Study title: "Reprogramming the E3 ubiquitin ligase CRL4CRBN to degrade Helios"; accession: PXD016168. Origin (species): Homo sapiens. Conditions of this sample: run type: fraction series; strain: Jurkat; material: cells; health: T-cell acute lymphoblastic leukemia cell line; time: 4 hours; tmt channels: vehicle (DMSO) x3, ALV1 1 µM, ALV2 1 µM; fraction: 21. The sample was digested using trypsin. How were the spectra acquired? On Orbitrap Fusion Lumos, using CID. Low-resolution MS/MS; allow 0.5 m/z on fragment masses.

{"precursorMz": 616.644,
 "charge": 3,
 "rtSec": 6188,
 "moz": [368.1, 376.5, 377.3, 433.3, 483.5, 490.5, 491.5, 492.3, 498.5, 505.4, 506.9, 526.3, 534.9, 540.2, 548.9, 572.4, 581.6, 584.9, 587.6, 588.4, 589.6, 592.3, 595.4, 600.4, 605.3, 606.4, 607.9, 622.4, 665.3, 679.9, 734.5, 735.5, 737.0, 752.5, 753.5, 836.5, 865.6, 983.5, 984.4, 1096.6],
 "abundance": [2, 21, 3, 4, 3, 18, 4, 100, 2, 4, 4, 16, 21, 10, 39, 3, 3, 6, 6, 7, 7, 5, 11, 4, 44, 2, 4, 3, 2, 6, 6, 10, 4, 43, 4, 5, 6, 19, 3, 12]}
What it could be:
1. [TMT6plex]-FQC[Carbamidomethyl]GNM[Oxidation]IFDNK[TMT6plex] (confidence 0.99)
Calculated mass: 1846.9112 Da | Intensity explained: 80% | Bonds covered: 7 of 10 | Protein match: Receptor-type tyrosine-protein phosphatase C (PTPRC, P08575) | Precursor neutral mass: 1846.910 Da | Order not shown by the fragments: F1-Q2, G4-N5, N10-K11
Annotated peaks: 490.5 is y2 | 605.3 is y3 | 752.5 is y4 | 865.6 is y5 | 433.3 is y5++ | 506.9 is y6++ | 592.3 is y8++ | 505.4 is b2 | 665.3 is b3 | 836.5 is b5 | 983.5 is b6 | 492.3 is b6++ | 1096.6 is b7 | 548.9 is b7++ | 622.4 is b8++ | 679.9 is b9++ | 588.4 is y3-NH3 | 734.5 is y4-H2O | 735.5 is y4-NH3 | 376.5 is y1 or y4++ | 540.2 is b7-H2O++ or b7-NH3++ | 491.5 is y2 M+1 | 606.4 is y3 M+1 | 753.5 is y4 M+1 | 984.4 is b6 M+1